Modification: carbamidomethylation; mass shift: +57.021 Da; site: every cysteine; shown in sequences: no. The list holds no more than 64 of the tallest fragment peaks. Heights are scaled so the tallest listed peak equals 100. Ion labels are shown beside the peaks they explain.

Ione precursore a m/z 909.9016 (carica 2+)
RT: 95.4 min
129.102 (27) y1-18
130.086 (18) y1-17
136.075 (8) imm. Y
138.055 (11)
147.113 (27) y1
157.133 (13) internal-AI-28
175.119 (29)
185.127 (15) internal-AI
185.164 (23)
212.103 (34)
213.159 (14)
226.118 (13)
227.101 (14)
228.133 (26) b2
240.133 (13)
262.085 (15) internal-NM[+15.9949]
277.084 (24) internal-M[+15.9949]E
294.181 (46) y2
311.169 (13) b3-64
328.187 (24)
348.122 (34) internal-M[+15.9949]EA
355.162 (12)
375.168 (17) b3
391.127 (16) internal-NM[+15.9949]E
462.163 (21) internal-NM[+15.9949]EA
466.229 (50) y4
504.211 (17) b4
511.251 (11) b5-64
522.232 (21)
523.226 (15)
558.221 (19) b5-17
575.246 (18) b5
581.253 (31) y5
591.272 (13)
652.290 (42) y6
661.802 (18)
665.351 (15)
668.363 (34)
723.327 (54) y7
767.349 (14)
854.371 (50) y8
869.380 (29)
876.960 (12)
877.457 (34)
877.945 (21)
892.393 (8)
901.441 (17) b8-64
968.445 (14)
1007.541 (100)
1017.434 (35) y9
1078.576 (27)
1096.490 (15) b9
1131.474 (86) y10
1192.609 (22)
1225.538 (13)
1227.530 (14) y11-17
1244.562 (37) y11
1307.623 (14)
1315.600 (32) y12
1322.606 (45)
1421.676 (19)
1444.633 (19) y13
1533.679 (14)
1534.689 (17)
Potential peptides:
#1 LNM[+15.9949]EAINYMAADGDFK	0.99
Mods: oxidation on M3 | Formula: C78H119N19O27S2 | Calculated monoisotopic mass: 1817.7964 Da | Intensity explained: 55% | Cleavages seen: 13 of 15 | Order not shown by the fragments: L1-N2, G13-D14
Probably co-isolated: VLDANDNAPEISFSTVK, 2+, precursor 910.46. Ions: 213.159 (b2), 328.187 (b3), 668.363 (y6), 1007.541 (y9), 1078.576 (y10)

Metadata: The sample was taken from Mus musculus. The sample: material: whole brain; genotype: wild type (Grb2 fl/fl control). Cleaved with trypsin. Run on Q Exactive Plus, fragmented with HCD.